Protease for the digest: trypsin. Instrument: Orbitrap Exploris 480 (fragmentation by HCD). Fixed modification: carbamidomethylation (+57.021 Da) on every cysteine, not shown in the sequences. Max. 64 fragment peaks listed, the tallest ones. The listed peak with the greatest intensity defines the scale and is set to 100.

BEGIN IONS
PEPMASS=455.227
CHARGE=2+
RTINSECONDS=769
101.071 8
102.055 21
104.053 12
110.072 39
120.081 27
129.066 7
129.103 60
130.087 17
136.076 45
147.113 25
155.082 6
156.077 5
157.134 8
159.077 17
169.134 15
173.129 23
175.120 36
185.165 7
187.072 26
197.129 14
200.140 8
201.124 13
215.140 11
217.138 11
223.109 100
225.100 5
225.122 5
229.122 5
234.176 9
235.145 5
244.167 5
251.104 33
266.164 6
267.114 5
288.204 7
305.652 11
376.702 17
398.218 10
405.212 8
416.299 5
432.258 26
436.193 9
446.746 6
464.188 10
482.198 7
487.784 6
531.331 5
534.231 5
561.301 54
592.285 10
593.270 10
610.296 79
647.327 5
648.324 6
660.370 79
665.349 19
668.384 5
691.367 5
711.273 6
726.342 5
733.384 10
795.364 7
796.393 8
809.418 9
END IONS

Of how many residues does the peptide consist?
Residue count: 8.

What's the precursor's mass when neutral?
908.439 Da, found by subtracting 1.00728 from the m/z and multiplying the difference by 2.

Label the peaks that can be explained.
y1 +K 147.113 | y3 +NH 398.218 | y5 +PD 610.296 | y5++ 305.652 | b2 +DA 187.072 | y1-H2O 129.103 | y1-NH3 130.087 | y2-H2O 266.164 | y5-H2O 592.285 | y5-NH3 593.270 | a2 159.077 | internal PDNH 464.188 | H immonium 110.072

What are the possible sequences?
- DAIPDNHK | 0.95

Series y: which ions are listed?
y1, y3 and y5.